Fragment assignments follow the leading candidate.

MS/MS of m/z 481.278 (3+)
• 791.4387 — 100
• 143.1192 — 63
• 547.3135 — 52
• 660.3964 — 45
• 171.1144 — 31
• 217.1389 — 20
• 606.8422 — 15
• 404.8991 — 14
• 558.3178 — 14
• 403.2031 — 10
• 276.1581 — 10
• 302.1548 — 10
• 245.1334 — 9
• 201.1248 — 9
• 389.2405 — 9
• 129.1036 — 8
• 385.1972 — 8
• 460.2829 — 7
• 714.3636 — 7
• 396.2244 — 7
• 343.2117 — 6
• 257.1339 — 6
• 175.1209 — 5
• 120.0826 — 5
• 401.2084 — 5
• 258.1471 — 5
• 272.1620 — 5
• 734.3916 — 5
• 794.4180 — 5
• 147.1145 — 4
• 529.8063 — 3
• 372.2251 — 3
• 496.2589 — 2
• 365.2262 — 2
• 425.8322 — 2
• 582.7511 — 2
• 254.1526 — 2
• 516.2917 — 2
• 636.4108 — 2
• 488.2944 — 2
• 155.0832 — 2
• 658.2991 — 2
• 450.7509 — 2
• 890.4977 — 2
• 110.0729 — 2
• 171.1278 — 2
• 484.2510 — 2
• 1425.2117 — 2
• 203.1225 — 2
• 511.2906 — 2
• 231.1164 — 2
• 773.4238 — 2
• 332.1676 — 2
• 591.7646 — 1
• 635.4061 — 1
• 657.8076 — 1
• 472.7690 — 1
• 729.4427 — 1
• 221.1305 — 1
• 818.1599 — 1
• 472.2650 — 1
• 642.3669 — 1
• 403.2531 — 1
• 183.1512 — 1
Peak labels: 791.44 [y7], 143.12 [internal-AV-CO], 547.31 [y5], 660.40 [y6], 171.11 [internal-AV], 217.14 [internal-MI-CO], 403.20 [internal-MISA], 276.16 [y2], 302.15 [internal-AVM], 245.13 [internal-MI], 201.12 [internal-IS], 389.24 [y3], 129.10 [y1-H2O], 460.28 [y4], 396.22 [y7(2+)], 401.21 [internal-SAIE], 258.15 [y2-H2O], 272.16 [internal-ISA], 147.11 [y1], 254.15 [internal-ISA-H2O], 890.50 [y8], 203.12 [internal-VM-CO], 231.12 [internal-VM], 773.42 [y7-H2O], 332.17 [internal-MIS], 472.77 [y9-NH3(2+)], 472.27 [y9-H2O(2+)]
Rank 1: [Acetyl]-PKGRAVMISAIEK
Chance of being right: 90%
Elemental formula: C63H112N18O18S; Theoretical neutral mass: 1440.8123 Da; Matched intensity: 76%; Bond coverage: 8 of 12; Protein match: Splicing factor 3B subunit 3 (SF3B3, Q15393); Observed mass: 1440.812 Da

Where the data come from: The specimen is from Homo sapiens. Fragmentation mode: HCD.